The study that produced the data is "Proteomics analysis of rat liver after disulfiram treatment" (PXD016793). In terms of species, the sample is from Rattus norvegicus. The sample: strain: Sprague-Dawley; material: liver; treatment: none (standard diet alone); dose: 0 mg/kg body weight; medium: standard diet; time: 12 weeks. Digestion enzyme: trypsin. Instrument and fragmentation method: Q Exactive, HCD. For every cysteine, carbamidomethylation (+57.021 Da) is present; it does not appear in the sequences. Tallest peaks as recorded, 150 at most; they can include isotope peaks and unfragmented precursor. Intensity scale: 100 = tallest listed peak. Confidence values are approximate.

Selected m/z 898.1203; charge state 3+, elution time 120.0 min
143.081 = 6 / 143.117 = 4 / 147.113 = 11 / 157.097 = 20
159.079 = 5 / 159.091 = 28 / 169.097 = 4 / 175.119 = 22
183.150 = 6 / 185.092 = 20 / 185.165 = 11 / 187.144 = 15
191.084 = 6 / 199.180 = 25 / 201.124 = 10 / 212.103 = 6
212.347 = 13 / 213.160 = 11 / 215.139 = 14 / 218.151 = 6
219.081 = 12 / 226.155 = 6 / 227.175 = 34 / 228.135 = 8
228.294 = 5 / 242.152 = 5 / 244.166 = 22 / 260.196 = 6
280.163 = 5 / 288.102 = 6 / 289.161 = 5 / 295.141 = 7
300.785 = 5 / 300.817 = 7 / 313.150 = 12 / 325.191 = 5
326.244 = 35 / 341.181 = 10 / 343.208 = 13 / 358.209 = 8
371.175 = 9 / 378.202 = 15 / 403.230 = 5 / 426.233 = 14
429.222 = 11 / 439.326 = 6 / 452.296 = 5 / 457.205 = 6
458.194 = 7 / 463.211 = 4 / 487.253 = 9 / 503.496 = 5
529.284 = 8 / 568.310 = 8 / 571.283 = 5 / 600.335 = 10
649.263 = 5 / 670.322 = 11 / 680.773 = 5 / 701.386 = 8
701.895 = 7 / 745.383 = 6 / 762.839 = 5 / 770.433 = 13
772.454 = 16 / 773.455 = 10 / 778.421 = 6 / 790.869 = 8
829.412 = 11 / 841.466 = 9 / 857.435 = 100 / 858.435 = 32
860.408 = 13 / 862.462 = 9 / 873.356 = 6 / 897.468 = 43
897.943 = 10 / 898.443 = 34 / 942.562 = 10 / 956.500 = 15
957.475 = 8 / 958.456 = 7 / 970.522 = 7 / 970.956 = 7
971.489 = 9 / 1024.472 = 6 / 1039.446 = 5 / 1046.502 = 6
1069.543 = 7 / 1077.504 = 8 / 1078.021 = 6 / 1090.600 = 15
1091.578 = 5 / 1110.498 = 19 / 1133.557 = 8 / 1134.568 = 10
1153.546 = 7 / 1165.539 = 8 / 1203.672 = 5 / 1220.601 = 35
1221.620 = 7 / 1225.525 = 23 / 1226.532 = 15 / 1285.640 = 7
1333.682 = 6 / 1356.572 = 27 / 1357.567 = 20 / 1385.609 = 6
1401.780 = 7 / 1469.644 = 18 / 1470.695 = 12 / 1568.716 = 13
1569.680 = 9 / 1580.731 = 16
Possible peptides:
- IPSQLNVNFVGPSPHFEHYWPAR (prob. 0.90)
Modifications: none
Chemical formula: C127H178N34O32
Share of listed intensity explained: 12%
Cleavages seen: 10 of 22
Source protein: Peroxisomal carnitine O-octanoyltransferase (Crot, P11466)
Position in protein: 95-117
Species: Rattus norvegicus
Observed mass: 2691.339 Da
Ion assignments: 159.091 is imm. W, 175.119 is y1, 183.150 is a2, 280.163 is b3-H2O, 343.208 is y3, 426.233 is b4, 529.284 is y4, 670.322 is y10++, 790.869 is y13++, 829.412 is y6, 958.456 is y7, 970.956 is y16++, 1077.504 is y18++, 1580.731 is y13
Likely also present: IIVIMDSYDNDLVER [z=2] - 227.175 is b2, 326.244 is b3, 403.230 is y3, 439.326 is b4, 745.383 is y6, 860.408 is y7, 1110.498 is y9, 1225.525 is y10, 1356.572 is y11, 1469.644 is y12, 1568.716 is y13